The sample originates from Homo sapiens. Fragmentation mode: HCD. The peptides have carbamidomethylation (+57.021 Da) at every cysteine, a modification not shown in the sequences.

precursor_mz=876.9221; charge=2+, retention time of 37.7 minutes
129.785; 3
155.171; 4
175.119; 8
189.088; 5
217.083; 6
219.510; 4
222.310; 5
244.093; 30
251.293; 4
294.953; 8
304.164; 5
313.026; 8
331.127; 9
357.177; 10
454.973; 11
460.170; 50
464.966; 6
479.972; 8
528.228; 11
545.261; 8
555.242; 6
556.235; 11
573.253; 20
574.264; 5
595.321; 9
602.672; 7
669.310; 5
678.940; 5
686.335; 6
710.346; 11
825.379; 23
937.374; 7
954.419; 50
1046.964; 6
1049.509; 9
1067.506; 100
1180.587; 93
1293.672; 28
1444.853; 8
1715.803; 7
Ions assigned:
mz,ion
1067.506,y8
1180.587,y9
954.419,y7
460.170,b4
244.093,int EN
1293.672,y10
825.379,y6
573.253,b5
556.235,b5-NH3
710.346,y5
357.177,int NEI
331.127,b3
595.321,y4
1049.509,y8-H2O
175.119,y1
545.261,a5
555.242,b5-H2O
217.083,b2
686.335,b6
189.088,a2
669.310,b6-NH3
304.164,y2
Peptide call: SENEIIIEDDYKER (secure, 99%)
Calculated monoisotopic mass: 1751.8214 Da
Precursor error: +4.7 ppm
Cleavages seen: 11 of 13
Source protein: Protein inturned (INTU, Q9ULD6)
Residues: 91-104
Measured neutral mass: 1751.830 Da
Stretches of unproven order: S1-E2, Y11-K12